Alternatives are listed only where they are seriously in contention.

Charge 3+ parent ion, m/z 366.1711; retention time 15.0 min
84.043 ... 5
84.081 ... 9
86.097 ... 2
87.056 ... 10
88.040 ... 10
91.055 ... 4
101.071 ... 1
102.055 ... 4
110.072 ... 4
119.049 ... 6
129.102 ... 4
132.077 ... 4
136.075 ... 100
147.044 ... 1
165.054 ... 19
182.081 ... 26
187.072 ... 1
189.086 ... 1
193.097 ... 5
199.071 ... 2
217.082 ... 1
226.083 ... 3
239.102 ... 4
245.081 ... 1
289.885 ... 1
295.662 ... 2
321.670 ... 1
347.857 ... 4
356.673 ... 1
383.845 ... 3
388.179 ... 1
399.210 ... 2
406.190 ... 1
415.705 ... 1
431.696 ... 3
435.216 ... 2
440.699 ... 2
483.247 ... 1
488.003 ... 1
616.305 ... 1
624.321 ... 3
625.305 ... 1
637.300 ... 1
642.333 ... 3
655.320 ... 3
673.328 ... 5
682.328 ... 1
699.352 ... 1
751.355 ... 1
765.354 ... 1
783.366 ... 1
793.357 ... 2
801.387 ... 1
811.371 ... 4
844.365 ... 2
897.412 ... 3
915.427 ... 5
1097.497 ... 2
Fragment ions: 182.081 is y1 +Y; 239.102 is y2 +G; 399.210 is b3 +NQR; 642.333 is b5 +KD; 321.670 is b5++; 915.427 is b8 +SEG; 226.083 is b2-NH3; 624.321 is b5-H2O; 625.305 is b5-NH3; 356.673 is b6-NH3++; 897.412 is b8-H2O; 87.056 is a1; 187.072 is internal-EG; 189.086 is internal-SE-CO; 199.071 is internal-SE-H2O; 217.082 is internal-SE; 84.081 is imm(K-NH3); 88.040 is imm(D); 101.071 is imm(Q); 102.055 is imm(E); 136.075 is imm(Y)
Candidates, best first: {"NQRKDSEGY": "95%"}
Formula: C44H69N15O18 | Theoretical neutral mass: 1095.4945 Da | Precursor mass error: -2.8 ppm | Matched intensity: 64% | Bonds covered: 4 of 8 | From protein: Striatin-interacting protein 1 (STRIP1, Q5VSL9) | Residues: 54-62

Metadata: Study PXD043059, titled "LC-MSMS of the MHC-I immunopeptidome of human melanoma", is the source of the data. This sample is of Homo sapiens origin. Experimental condition: extract: MHC class I immunoprecipitated peptides. Enzyme field: none; sample not digested. The measurements were made on orbitrap.